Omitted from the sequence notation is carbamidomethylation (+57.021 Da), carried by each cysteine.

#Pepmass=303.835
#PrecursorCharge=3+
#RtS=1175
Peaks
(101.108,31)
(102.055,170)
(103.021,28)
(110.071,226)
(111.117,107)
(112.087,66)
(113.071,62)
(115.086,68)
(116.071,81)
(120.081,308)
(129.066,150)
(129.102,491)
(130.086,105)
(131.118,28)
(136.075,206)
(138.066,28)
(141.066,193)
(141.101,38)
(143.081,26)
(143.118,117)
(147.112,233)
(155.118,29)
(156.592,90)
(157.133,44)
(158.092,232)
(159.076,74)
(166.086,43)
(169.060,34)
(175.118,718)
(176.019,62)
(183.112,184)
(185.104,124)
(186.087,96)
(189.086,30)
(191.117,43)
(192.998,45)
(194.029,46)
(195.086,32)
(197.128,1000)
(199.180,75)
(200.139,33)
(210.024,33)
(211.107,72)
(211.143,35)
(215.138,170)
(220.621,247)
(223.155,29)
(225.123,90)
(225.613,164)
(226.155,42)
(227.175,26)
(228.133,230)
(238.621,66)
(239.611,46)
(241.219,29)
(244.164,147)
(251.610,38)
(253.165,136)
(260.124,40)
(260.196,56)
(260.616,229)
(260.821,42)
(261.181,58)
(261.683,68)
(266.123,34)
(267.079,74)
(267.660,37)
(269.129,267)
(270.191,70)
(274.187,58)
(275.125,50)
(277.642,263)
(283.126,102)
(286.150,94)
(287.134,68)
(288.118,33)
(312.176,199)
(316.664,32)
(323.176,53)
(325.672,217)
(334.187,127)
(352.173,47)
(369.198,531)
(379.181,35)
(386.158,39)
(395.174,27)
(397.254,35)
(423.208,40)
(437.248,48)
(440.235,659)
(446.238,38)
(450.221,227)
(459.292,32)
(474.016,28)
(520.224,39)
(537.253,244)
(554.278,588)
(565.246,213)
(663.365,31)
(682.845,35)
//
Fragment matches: 102.06: a1, 110.07: imm H, 112.09: imm R-NH3, 129.07: int AG, 156.59: y2(2+), 158.09: y1-NH3, 175.12: y1, 185.10: y3(2+), 186.09: int NA, 195.09: int GH, 199.18: int LL-CO, 200.14: int LN-CO, 215.14: a2, 220.62: y4(2+), 225.12: b2-H2O, 227.18: int LL, 228.13: int LN, 260.82: y7(3+), 266.12: int AGH, 269.13: y5-NH3(2+), 277.64: y5(2+), 312.18: y2, 325.67: y6-NH3(2+), 334.19: y6(2+), 352.17: y3-NH3, 369.20: y3, 423.21: y4-NH3, 440.24: y4, 537.25: y5-NH3, 554.28: y5
Putative peptide: ELLNAGHR (99%)
Calculated mass: 908.4828 Da; Share of listed intensity explained: 48%; Backbone bonds with an ion: 7 of 7; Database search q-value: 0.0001; Residues whose order the peaks leave open: none

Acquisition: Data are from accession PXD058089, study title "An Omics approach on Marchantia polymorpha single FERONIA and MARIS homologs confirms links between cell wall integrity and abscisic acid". The specimen is from Marchantia polymorpha. Conditions of this sample: run type: fraction series; material: thallus with rhizoids; pooled conditions: Tak-1, Tak-2, Mpfer-1, Mpmri-1; extract: strong cation exchange fractionation; fraction: SCX fraction 8. The proteins had been digested by trypsin. Spectra were recorded on Q Exactive Plus using HCD fragmentation.